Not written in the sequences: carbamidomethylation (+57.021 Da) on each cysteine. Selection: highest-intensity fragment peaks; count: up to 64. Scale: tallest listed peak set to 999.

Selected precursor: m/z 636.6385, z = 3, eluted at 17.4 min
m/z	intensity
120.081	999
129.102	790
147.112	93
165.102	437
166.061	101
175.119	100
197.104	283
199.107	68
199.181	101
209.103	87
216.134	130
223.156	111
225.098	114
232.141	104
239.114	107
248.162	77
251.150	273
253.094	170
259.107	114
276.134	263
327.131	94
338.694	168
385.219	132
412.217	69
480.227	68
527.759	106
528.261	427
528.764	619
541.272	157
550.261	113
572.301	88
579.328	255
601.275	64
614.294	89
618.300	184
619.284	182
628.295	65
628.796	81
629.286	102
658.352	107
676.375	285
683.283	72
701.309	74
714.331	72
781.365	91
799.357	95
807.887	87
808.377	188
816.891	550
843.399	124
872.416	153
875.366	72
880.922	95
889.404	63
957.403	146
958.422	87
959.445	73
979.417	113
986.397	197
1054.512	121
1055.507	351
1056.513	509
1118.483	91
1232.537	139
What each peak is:
mz,ion
120.081,imm(F)
129.102,y1-H2O
816.891,y16²⁺
676.375,y6
276.134,b2
579.328,y5
808.377,y16-NH3²⁺
338.694,y6²⁺
872.416,y17-NH3²⁺
1232.537,b12
385.219,y3
259.107,b2-NH3
880.922,y17²⁺
327.131,int(DNP)
147.112,y1
781.365,y15²⁺
1118.483,b11
572.301,b5-H2O
807.887,y16-H2O²⁺
248.162,y2
889.404,b8
Match: FQASRPSDGGDNPPPHTK
Certainty: near certain, 99%
Other candidates: none found
Modified residues: none
Chemical formula: C81H122N26O28
Precursor mass error: +0.8 ppm
Cleavages seen: 10 of 17
Precursor neutral mass: 1906.894 Da
Termini: one end was not made by the enzyme
Order not shown by the fragments: S4-D8, G9-D11

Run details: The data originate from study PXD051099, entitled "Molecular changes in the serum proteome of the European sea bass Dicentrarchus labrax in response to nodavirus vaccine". The sample was sourced from Dicentrarchus labrax. Recorded for this sample: material: blood serum. Proteins were digested with trypsin. Data acquired on Orbitrap Exploris 480.